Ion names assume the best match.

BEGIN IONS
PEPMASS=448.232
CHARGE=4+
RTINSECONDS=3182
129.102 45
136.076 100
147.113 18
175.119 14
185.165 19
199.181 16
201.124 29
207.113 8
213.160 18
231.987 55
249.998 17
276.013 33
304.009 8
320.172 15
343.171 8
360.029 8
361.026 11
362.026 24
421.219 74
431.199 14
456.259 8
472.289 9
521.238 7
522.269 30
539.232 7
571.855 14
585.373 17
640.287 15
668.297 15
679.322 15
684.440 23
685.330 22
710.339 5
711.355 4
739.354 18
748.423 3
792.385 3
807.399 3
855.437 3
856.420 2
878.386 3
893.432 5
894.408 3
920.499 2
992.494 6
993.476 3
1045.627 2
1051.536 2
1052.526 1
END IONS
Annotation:
- 147.113: y1 +K
- 522.269: y5
- 685.330: y6 +Y
- 343.171: y6++
- 855.437: y8 +GL
- 201.124: b2 +VT
- 640.287: b6
- 739.354: b7 +V
- 992.494: b10 +PVG
- 129.102: y1-H2O
- 668.297: y6-NH3
- 711.355: b14-H2O++
- 136.076: Imm-Y
Candidate sequences:
1. VTMNGHVPVGLYGNGFK, almost certain
Theoretical neutral mass: 1788.8981 Da
Intensity explained: 40%
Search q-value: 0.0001
From protein: MORC family CW-type zinc finger protein 3 (Morc3, F7BJB9)
Protein's organism: Mus musculus
Neutral mass: 1788.899 Da
Order not fixed by the main ion series: V1-T2, M3-H6, P8-V9, G13-F16

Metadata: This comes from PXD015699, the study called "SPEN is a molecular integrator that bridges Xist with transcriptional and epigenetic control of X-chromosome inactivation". The specimen is from Mus musculus. Conditions of this sample: material: nuclear extract; extract: GFP-trap immunoprecipitate. For digestion, trypsin was used. Fragmentation by HCD; spectra measured on Q Exactive HF-X.